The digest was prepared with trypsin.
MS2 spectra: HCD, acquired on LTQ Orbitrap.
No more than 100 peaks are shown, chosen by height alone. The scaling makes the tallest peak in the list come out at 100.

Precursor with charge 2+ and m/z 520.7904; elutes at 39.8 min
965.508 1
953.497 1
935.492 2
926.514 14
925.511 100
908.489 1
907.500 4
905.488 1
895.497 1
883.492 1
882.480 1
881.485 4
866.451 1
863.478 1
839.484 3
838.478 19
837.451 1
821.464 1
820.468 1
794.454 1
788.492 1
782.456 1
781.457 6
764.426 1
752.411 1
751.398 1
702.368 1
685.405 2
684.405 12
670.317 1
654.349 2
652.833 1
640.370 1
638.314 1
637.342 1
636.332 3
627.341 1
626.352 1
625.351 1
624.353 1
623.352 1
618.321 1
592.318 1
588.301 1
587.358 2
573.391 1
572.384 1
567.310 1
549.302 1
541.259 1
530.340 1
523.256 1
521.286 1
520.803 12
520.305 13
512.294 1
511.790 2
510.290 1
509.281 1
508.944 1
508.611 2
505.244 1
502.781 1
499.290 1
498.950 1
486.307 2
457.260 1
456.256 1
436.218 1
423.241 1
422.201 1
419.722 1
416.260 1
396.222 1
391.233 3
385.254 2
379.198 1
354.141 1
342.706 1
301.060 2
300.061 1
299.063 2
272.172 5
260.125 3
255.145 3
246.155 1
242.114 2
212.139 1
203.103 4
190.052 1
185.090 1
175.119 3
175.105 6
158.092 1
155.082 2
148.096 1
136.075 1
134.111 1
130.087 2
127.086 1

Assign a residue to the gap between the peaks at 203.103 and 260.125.
The gap comes to 57.022. The residue that fits is glycine (G), residue mass 57.021.

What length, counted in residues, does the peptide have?
Residue count: 10.

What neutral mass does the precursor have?
Neutral mass = 2 × (m/z − 1.00728) = 1039.566 Da.

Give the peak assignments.
y1	175.12
y2	272.17
y3	385.25
y4	486.31
y5	587.36
y6	684.41
y6++	342.71
y7	781.46
y7++	391.23
y8	838.48
y9	925.51
b2	203.10
b3	260.13
y1-NH3	158.09
y2-NH3	255.15
y7-NH3	764.43
y8-H2O	820.47
y9-H2O	907.50
y9-NH3	908.49
b2-H2O	185.09
b3-H2O	242.11
b5-H2O	436.22
b7-H2O	638.31
b8-H2O	751.40
prec-H2O++	511.79
int(GP-CO)	127.09
int(GP)	155.08
int(PPTTI)	510.29
prec-H2O++ isotope	512.29
y6 isotope	685.41
y7 isotope	782.46
y8-H2O isotope	821.46
y8 isotope	839.48
y9 isotope	926.51

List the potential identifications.
(+28.03)-SSGPPTTIPR, 90%

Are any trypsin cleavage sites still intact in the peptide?
No missed sites.

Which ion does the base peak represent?
It is y9 at m/z 925.511: the last 9 residues (SGPPTTIPR), charge 1+.

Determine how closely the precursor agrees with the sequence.
With a calculated m/z of 520.7904, the error comes to 0.0 ppm.